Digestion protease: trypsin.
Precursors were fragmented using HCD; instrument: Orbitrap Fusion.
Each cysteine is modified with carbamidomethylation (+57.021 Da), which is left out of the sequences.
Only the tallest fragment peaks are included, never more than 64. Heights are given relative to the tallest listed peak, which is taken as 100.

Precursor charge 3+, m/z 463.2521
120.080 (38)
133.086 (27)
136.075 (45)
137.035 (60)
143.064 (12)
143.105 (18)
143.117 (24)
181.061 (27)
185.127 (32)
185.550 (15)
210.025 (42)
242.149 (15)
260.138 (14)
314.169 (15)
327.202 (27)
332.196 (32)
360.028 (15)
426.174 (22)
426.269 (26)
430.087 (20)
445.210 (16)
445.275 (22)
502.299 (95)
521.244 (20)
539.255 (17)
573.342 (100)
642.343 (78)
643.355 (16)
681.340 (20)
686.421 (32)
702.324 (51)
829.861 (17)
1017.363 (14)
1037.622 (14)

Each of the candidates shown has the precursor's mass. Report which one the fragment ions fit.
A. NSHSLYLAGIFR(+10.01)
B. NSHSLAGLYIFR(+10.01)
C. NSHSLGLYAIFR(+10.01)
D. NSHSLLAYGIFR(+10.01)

Option A. Match counts for b and y ions: 9 for A, 5 for B, 5 for C and 6 for D.

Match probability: 90%
Assigned peaks: y(1) +R(+10.01) at 185.127, y(2) +F at 332.196, y(3) +I at 445.275, y(4) +G at 502.299, y(5) +A at 573.342, y(6) +L at 686.421, b(4) at 426.174, b(5) +L at 539.255, b(6) +Y at 702.324, b(5)-H2O at 521.244, internal-LAG at 242.149, imm F at 120.080, imm Y at 136.075